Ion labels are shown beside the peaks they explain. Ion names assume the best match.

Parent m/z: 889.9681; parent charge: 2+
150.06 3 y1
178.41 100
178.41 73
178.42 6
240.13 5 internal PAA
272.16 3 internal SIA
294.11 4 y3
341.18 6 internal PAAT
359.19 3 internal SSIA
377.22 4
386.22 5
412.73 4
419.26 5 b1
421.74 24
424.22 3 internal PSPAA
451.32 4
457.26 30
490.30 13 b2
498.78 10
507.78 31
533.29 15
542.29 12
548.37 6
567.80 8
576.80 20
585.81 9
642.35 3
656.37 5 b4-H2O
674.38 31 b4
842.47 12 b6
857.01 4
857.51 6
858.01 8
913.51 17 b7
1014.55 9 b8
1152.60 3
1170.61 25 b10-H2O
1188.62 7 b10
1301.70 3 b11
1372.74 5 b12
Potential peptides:
1. [+304.2071]-NAPSPAATSSIAISGM: high, 99%
Modifications: a TMTpro tag on the N-terminus; Formula: C69[13C]7H128N18[15N]2O26S; Mass error: +0.7 ppm; Matched intensity: 29%; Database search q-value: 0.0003; Order taken from the database: P3-S4, P5-A6, S14-G15

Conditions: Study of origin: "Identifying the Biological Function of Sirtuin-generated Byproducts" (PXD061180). The sample is from Homo sapiens. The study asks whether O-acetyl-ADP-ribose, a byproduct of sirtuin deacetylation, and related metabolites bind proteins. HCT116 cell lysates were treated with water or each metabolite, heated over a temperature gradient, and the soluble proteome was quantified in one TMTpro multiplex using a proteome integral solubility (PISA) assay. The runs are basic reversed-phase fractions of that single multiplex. Conditions of this sample: strain: HCT116; material: cell lysate; extract: soluble fraction after 48-58 °C heat gradient; multiplexed treatments: water control, O-acetyl-ADP-ribose, ADP-ribose, nicotinamide, NAD, AMP (1 mM each). Digestion: trypsin. Acquired on Orbitrap Fusion Lumos with HCD.